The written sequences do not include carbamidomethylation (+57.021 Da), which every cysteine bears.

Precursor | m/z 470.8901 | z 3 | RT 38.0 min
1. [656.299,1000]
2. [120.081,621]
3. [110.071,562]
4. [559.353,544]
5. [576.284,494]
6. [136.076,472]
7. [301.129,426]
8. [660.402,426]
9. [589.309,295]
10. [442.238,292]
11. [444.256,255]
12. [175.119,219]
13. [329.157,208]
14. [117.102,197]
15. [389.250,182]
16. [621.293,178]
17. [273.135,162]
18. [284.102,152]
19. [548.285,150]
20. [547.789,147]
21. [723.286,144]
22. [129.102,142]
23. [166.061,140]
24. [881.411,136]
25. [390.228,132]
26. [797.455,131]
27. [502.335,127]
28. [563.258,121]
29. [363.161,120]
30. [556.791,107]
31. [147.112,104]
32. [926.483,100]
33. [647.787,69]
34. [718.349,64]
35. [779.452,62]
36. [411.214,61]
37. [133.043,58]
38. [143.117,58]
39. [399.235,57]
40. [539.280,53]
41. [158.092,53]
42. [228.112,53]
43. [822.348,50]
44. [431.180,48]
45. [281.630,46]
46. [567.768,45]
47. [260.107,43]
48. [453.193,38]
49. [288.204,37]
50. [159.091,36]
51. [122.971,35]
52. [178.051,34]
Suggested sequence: VCNRYEFLN(-nh3)GR (70%)
Observed mass: 1409.648 Da
Annotation: {"120.081": "immonium F", "133.043": "immonium C(cam)", "136.076": "immonium Y", "158.092": "y1-NH3", "175.119": "y1", "260.107": "b2", "329.157": "y3", "431.180": "int(CNR)", "442.238": "y4", "563.258": "int(NRYE)", "567.768": "y9-NH3++", "576.284": "y9++", "589.309": "y5", "647.787": "y10-NH3++", "656.299": "y10++", "718.349": "y6", "822.348": "b6", "881.411": "y7"}

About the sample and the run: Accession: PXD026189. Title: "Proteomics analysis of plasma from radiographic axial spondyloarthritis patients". Taxon: Homo sapiens. Plasma proteomics of biologic-naive axial spondyloarthritis patients before and during treatment with the TNF inhibitor adalimumab, sampled at baseline, day 3-5, week 2 and week 14. Patients were classified as responders or non-responders by ASAS20 at week 14 to find markers of treatment effect and response. Experimental condition: material: depleted plasma; time: baseline; treatment: none (pre-treatment); clinical group: axial spondyloarthritis, responder. Protease used: trypsin. The instrument was Q Exactive HF.